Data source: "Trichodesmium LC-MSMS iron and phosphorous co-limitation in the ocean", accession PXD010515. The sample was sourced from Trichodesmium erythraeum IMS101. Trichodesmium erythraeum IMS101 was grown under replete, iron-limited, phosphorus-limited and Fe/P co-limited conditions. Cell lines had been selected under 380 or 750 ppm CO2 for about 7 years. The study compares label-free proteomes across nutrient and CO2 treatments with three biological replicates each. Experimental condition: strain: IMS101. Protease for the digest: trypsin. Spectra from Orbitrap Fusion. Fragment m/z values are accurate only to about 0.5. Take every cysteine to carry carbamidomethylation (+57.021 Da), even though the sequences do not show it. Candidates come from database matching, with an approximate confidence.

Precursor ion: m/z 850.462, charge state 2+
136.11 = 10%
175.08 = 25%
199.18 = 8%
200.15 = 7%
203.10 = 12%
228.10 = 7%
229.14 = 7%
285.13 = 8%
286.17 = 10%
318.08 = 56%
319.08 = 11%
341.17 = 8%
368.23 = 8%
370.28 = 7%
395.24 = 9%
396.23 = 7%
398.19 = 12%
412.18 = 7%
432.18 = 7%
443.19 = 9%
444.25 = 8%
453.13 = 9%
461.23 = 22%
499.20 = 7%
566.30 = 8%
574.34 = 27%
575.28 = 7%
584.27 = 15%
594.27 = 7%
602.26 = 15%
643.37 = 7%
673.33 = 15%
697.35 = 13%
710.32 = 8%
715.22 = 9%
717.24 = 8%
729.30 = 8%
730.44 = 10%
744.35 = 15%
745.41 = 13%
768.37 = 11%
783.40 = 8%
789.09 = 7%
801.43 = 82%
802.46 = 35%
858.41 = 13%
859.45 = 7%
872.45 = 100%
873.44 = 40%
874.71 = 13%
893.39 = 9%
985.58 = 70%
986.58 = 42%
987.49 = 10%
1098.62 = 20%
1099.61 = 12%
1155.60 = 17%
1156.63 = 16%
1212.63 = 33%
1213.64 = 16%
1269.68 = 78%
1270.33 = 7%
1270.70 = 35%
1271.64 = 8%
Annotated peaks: 175.08 (y1 or a2) | 203.10 (b2) | 285.13 (y2-H2O) | 286.17 (y2-NH3) | 318.08 (b3) | 443.19 (y4-H2O) | 461.23 (y4) | 574.34 (y5) | 575.28 (y5 iso1) | 584.27 (b7-H2O) | 602.26 (b7) | 673.33 (y6) | 697.35 (b8-H2O) | 715.22 (b8) | 744.35 (y7) | 783.40 (y8-H2O) | 801.43 (y8) | 802.46 (y8 iso1) | 872.45 (y9) | 873.44 (y9 iso1) | 985.58 (y10) | 986.58 (y10 iso1) | 1098.62 (y11) | 1099.61 (y11 iso1) | 1155.60 (y12) | 1212.63 (y13) | 1213.64 (y13 iso1) | 1269.68 (y14)
Top candidate: MADLGGGLLAGAVLSAQR, 99%
Calculated mass: 1698.9087 Da | Explained intensity: 70% | Backbone bonds with an ion: 13 of 17 | Protein match: Coproporphyrinogen III oxidase (Tery_2218, Q112X7) | Protein's organism: Trichodesmium erythraeum | Observed mass: 1698.909 Da | Stretches of unproven order: M1-A2, S15-R18